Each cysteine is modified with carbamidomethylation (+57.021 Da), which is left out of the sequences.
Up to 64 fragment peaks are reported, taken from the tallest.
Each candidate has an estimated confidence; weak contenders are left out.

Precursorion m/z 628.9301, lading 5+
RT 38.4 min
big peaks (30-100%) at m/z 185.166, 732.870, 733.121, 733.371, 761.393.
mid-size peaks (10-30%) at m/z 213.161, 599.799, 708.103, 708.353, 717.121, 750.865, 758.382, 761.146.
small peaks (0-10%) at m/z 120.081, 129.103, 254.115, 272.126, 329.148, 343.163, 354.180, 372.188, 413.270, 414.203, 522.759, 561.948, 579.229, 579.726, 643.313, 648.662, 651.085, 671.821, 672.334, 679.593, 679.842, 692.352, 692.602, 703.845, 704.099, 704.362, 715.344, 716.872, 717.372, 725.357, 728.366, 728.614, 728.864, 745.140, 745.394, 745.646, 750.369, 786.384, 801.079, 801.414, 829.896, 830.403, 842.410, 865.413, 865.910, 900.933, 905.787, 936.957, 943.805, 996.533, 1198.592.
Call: VLVNDAQKVTEGQQERLERQHWTM[Oxidation]TK [90%]
Formula: C133H218N42O44S
Theoretical neutral mass: 3139.5833 Da
Precursor mass error: +9.8 ppm
Matched intensity: 13%
From protein: Transcription intermediary factor 1-beta (TRIM28, Q13263)
Protein positions: 312-337
Explained peaks:
129.10 y1-H2O
185.17 a2
213.16 b2
648.66 y15+++
725.36 y17+++
758.38 y18+++
801.08 y19+++
905.79 y22+++
943.81 y23+++

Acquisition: Sample species: Homo sapiens. Proteolysis was carried out with trypsin. Fragmentation | HCD.